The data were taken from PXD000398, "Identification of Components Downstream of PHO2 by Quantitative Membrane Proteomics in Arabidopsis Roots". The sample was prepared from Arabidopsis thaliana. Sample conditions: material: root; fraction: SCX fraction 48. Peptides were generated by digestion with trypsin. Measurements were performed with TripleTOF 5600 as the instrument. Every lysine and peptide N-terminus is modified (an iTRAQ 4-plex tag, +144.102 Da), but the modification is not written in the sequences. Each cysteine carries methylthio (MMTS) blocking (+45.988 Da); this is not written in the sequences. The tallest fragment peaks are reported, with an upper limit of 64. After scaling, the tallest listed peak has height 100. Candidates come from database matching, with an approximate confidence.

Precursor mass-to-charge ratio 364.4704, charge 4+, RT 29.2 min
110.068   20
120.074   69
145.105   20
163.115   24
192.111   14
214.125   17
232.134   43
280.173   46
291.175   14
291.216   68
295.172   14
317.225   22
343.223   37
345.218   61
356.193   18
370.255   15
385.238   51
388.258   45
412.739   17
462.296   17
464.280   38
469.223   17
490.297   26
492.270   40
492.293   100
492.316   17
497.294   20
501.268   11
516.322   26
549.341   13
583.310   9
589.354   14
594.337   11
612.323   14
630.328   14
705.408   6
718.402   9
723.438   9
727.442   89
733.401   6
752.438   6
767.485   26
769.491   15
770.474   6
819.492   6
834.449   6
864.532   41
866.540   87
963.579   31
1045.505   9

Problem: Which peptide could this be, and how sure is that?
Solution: SIFPPPRPQK [probable, 95%]

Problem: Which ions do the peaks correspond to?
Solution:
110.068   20 unknown
120.074   69 unknown
145.105   20 unknown
163.115   24 unknown
192.111   14 unknown
214.125   17 unknown
232.134   43 unknown
280.173   46 unknown
291.175   14 unknown
291.216   68 y1
295.172   14 unknown
317.225   22 a2
343.223   37 unknown
345.218   61 unknown
356.193   18 unknown
370.255   15 unknown
385.238   51 y5 2+
388.258   45 unknown
412.739   17 unknown
462.296   17 unknown
464.280   38 unknown
469.223   17 unknown
490.297   26 unknown
492.270   40 unknown
492.293   100 b3
492.316   17 unknown
497.294   20 unknown
501.268   11 unknown
516.322   26 y3
549.341   13 unknown
583.310   9 unknown
589.354   14 b4
594.337   11 unknown
612.323   14 unknown
630.328   14 unknown
705.408   6 unknown
718.402   9 unknown
723.438   9 unknown
727.442   89 unknown
733.401   6 unknown
752.438   6 unknown
767.485   26 unknown
769.491   15 y5
770.474   6 unknown
819.492   6 unknown
834.449   6 unknown
864.532   41 unknown
866.540   87 y6
963.579   31 y7
1045.505   9 unknown